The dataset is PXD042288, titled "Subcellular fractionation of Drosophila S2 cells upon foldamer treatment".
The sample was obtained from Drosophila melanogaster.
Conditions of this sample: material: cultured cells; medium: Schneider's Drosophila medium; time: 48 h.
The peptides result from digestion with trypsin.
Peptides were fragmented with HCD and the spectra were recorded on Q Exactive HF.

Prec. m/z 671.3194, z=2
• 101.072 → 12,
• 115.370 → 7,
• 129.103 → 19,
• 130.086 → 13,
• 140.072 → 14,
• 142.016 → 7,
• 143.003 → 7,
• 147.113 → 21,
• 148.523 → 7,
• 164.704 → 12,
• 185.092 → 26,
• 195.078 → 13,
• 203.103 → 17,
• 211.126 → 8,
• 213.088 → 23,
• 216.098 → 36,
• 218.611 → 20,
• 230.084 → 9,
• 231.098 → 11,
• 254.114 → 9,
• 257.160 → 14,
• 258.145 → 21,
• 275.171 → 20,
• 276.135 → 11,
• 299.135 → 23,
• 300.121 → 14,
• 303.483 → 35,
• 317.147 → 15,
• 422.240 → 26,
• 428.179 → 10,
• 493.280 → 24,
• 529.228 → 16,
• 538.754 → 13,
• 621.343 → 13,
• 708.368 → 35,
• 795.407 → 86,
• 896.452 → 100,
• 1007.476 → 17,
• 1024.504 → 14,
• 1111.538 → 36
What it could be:
  ETSQTSSQAFQK | 0.99
Monoisotopic mass: 1340.6208 Da
Matched intensity: 78%
Bond coverage: 10 of 11
Source protein: LD21067p (PAPLA1, Q9VLS7)
Location: 1881-1892
Precursor neutral mass: 1340.624 Da
Stretches of unproven order: E1-T2
Explained peaks: 101.07 imm. Q; 129.10 y(1)-H2O; 130.09 y(1)-NH3; 147.11 y(1); 203.10 a(2); 213.09 b(2)-H2O; 216.10 internal SQ; 231.10 b(2); 257.16 y(2)-H2O; 258.15 y(2)-NH3; 275.17 y(2); 276.14 internal FQ; 299.14 internal TSQ-H2O; 300.12 b(3)-H2O; 317.15 internal TSQ; 422.24 y(3); 428.18 b(4)-H2O; 493.28 y(4); 529.23 b(5)-H2O; 621.34 y(5); 708.37 y(6); 795.41 y(7); 896.45 y(8); 1007.48 y(9)-NH3; 1024.50 y(9); 1111.54 y(10)